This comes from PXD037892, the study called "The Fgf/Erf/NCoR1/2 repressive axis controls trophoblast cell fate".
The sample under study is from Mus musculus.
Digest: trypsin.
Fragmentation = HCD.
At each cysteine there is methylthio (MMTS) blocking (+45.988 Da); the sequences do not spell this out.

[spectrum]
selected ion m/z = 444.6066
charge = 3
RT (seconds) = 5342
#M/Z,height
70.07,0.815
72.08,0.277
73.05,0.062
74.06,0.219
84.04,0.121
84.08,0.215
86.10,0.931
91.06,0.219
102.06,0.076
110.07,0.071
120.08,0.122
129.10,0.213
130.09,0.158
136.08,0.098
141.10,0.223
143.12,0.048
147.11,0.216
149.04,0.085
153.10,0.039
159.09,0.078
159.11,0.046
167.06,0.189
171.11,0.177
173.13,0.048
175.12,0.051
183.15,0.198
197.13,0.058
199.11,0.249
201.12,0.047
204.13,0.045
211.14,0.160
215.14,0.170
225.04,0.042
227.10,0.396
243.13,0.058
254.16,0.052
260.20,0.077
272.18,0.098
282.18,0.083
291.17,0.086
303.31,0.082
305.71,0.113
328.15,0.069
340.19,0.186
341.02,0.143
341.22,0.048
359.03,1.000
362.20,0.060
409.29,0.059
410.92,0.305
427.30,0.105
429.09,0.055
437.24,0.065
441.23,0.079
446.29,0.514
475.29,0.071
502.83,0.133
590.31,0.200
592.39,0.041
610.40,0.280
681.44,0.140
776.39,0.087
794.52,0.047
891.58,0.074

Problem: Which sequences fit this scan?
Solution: TPELPLAPRPLK
Confidence in the match: firm
Other candidates: none close

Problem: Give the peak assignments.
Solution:
* 70.07 = immonium P
* 74.06 = y1(2+)
* 84.04 = immonium E-18
* 84.08 = immonium K-17
* 86.10 = immonium L/I
* 102.06 = immonium E
* 129.10 = y1-18
* 130.09 = y1-17
* 147.11 = y1
* 171.11 = a2
* 183.15 = int LP-28
* 199.11 = b2
* 211.14 = int LP
* 215.14 = int EL-28
* 227.10 = int PE
* 243.13 = int EL
* 254.16 = int PR
* 260.20 = y2
* 282.18 = int PLA
* 305.71 = y5(2+)
* 328.15 = b3
* 340.19 = int PEL
* 341.22 = y6(2+)
* 410.92 = y11(3+)
* 437.24 = int PELP
* 441.23 = b4
* 446.29 = y8(2+)
* 502.83 = y9(2+)
* 610.40 = y5
* 681.44 = y6
* 794.52 = y7
* 891.58 = y8
Probable second peptide in the scan: IWDLASGK/2 at m/z 445.24, with y2 204.13, y3 291.17, y4 362.20, y5 475.29, y6 590.31, y7 776.39